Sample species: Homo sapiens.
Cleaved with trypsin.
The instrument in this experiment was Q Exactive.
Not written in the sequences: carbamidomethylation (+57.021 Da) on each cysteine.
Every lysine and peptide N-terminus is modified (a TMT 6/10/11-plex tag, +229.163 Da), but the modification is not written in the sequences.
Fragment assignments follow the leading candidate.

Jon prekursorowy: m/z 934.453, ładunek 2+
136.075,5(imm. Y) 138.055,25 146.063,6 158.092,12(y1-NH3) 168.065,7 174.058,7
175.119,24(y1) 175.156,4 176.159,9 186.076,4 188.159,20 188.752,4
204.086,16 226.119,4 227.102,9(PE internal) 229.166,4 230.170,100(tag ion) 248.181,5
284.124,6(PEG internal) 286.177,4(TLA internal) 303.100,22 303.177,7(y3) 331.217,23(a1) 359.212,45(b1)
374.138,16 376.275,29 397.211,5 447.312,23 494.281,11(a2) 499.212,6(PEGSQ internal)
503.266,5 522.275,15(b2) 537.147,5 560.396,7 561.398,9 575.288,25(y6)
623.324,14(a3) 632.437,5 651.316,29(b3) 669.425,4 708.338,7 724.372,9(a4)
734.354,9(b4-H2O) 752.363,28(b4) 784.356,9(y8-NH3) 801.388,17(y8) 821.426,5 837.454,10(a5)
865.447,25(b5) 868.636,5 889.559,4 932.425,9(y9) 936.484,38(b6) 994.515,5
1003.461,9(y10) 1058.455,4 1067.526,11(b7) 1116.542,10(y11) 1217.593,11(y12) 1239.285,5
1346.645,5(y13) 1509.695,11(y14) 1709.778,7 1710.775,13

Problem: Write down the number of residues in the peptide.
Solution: Number of residues: 15.

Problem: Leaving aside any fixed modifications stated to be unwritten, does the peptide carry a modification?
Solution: No reportable modification.

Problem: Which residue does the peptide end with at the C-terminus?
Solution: Arginine (R).

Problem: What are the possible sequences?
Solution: EYETLAMPEGSQAGR, high, 99%

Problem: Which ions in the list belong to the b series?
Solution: b1, b2, b3, b4, b5, b6 and b7.

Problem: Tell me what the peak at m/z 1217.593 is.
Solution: The ion y12 accounts for m/z 1217.593: the last 12 residues (TLAMPEGSQAGR), charge 1+.

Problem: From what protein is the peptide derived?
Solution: Transcription termination factor 1 (TTF1, Q15361), residues 230 to 244.

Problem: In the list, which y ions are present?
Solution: y1, y3, y6, y8, y9, y10, y11, y12, y13 and y14.